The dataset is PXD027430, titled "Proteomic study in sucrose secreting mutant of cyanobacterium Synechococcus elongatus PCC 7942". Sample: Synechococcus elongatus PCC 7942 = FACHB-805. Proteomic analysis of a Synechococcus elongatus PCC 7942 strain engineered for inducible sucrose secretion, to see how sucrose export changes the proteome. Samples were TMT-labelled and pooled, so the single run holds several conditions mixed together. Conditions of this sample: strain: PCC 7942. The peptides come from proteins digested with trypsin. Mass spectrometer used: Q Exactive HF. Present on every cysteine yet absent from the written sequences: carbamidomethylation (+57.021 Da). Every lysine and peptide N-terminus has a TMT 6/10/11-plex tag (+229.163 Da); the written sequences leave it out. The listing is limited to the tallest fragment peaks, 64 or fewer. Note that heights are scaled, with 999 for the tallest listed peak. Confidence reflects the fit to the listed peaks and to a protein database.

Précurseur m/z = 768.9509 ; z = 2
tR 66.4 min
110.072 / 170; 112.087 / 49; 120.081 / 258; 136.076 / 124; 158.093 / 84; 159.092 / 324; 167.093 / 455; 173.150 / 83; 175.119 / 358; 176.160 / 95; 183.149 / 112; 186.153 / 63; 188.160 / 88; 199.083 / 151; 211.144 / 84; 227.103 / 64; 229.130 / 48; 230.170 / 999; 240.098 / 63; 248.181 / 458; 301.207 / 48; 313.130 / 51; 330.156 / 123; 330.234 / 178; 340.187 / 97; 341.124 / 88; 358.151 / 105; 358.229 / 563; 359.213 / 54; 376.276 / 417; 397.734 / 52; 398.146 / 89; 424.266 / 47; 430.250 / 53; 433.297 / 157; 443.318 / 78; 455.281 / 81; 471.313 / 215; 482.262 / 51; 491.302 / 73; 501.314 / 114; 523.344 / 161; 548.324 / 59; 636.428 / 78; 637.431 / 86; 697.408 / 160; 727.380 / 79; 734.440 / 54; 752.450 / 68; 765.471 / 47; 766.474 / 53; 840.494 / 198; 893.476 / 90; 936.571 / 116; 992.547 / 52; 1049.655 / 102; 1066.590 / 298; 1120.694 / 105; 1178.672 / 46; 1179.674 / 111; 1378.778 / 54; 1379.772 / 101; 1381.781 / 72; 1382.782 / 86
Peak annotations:
| m/z | ion |
|---|---|
| 112.087 | immonium R-NH3 |
| 158.093 | y1-NH3 |
| 175.119 | y1 |
| 229.130 | y2-NH3 |
| 230.170 | tag ion |
| 330.234 | a1 |
| 340.187 | int. LPE |
| 358.229 | b1 |
| 443.318 | a2 |
| 471.313 | b2 |
| 482.262 | int. PLEAA |
| 501.314 | y5 |
| 697.408 | b4 |
| 840.494 | y8 |
| 1066.590 | y10 |
| 1178.672 | b9 |
| 1179.674 | y11 |
Match: QLPEPLEAAIAR
Confidence: confident
Calculated mass: 1535.8874 Da | Explained intensity: 40% | Backbone bonds with an ion: 6 of 11 | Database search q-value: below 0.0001 | Protein match: Thioesterase domain-containing protein (Synpcc7942_0701, Q31QD6) | Location: 133-144 | Order not shown by the fragments: P3-E4, P5-E7, I10-A11